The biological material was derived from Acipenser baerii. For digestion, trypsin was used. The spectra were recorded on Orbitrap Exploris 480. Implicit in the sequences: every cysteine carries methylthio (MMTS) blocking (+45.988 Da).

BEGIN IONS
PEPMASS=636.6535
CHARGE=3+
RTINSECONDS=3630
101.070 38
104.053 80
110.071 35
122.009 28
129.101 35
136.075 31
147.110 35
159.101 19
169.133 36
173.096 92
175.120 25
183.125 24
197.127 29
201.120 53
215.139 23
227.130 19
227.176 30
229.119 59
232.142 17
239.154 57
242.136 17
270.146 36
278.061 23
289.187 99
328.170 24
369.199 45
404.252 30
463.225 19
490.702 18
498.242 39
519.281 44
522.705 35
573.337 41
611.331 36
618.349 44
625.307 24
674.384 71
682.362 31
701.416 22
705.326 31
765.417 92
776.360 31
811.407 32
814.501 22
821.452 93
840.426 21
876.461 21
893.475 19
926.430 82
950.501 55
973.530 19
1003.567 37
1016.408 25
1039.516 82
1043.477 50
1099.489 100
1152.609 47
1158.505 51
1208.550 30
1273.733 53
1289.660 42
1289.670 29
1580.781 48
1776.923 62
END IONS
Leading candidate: MPVYQHLLDEAIEHGR (99%)
Mods: none | Molecular formula: C84H130N24O25S | Calculated monoisotopic mass: 1906.9360 Da | Precursor mass error: +1.4 ppm | Matched intensity: 32% | Backbone bonds with an ion: 14 of 15 | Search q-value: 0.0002 | From protein: Transaldolase (EOD39_8224, A0A444U4F5) | Position in protein: 55-70 | Measured neutral mass: 1906.939 Da | Residues the ladder does not order: Y4-Q5
Peak labels: 101.070 is immonium Q | 104.053 is immonium M | 110.071 is immonium H | 136.075 is immonium Y | 175.120 is y1 | 232.142 is y2 | 328.170 is b3 | 369.199 is y3 | 498.242 is y4 | 611.331 is y5 | 625.307 is internal PVYQH | 682.362 is y6 | 811.407 is y7 | 840.426 is y14(2+) | 926.430 is y8 | 1039.516 is y9 | 1152.609 is y10 | 1289.660 is y11 | 1580.781 is y13 | 1776.923 is y15